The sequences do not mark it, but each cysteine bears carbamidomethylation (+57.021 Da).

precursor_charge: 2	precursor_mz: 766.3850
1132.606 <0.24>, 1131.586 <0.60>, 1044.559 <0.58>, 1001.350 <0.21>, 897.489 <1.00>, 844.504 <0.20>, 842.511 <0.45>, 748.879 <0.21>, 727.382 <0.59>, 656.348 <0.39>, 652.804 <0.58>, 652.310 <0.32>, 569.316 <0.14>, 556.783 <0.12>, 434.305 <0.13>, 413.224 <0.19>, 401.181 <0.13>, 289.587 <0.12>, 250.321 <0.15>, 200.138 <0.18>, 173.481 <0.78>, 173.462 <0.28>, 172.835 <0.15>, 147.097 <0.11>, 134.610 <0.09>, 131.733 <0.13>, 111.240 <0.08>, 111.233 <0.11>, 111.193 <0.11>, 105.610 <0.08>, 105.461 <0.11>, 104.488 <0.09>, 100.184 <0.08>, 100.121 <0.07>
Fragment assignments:
413.224	y3 +HTR
569.316	y5 +GV
656.348	y6 +S
727.382	y7 +A
897.489	y9 +GL
1044.559	y10 +F
1131.586	y11 +S
401.181	b4
Possible sequences: {"ANNTSFGLASGVHTR": 0.99}
Mods: none | Elemental formula: C64H102N22O22 | Precursor mass error: +1.0 ppm | Share of listed intensity explained: 41% | Bonds covered: 7 of 14 | Protein: Aldehyde dehydrogenase (atd1, B6K520) | Residues: 425-439 | Neutral mass: 1530.755 Da | Order taken from the database: A1-T4, G7-L8, G11-V12, H13-R15

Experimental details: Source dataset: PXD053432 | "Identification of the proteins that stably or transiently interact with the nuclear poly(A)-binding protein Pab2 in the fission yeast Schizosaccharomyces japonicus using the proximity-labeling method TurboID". Sample organism: Schizosaccharomyces japonicus. Conditions of this sample: material: vegetative cells; genotype: Pab2-TurboID fusion; treatment: bait: Pab2-TurboID proximity labeling; extract: streptavidin enrichment of biotinylated proteins. Cleavage enzyme: trypsin. Mass spectrometer Orbitrap Fusion, fragmentation HCD.